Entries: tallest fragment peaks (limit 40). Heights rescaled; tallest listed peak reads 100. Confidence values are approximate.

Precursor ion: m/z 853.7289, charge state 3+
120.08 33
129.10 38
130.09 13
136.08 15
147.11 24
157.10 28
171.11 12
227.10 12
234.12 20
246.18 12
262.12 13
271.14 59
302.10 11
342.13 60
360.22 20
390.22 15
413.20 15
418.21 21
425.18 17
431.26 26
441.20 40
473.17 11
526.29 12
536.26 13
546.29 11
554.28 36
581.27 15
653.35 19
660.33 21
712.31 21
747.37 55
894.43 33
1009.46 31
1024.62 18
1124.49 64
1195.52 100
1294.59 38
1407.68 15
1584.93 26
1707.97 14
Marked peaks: {"imm F": 120.08, "a2": 129.10, "y1-NH3": 130.09, "imm Y": 136.08, "y1": 147.11, "b2": 157.10, "int. VA": 171.11, "int. PE": 227.10, "int. NF-CO": 234.12, "y2": 246.18, "int. NF": 262.12, "b3": 271.14, "int. ADD": 302.10, "int. PED": 342.13, "y3": 360.22, "a4": 390.22, "b4": 418.21, "int. NFY": 425.18, "y4": 431.26, "int. PEDV": 441.20, "int. MPED": 473.17, "y5": 546.29, "int. PEDVL": 554.28, "b5": 581.27, "int. PEDVLV": 653.35, "y6": 660.33, "b6": 712.31, "y7": 747.37, "y8": 894.43, "y9": 1009.46, "y10": 1124.49, "y11": 1195.52, "y12": 1294.59, "y13": 1407.68}
Leading candidate: GVNFYMPEDVLVADDFSNDANVK, very strong, 99%
PTMs: none
Molecular formula: C113H167N27O39S
Calculated mass: 2558.1635 Da
Precursor mass error: +0.5 ppm
Matched intensity: 91%
Bonds covered: 18 of 22
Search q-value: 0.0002
Species: Bacillus subtilis
Order not shown by the fragments: G1-V2, P7-V10

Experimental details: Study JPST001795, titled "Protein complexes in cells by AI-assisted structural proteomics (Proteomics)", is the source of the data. Biological source: Bacillus subtilis subsp. subtilis str. 168. Sample conditions: strain: 168. Enzyme used for proteolysis: trypsin. Which instrument? Q Exactive.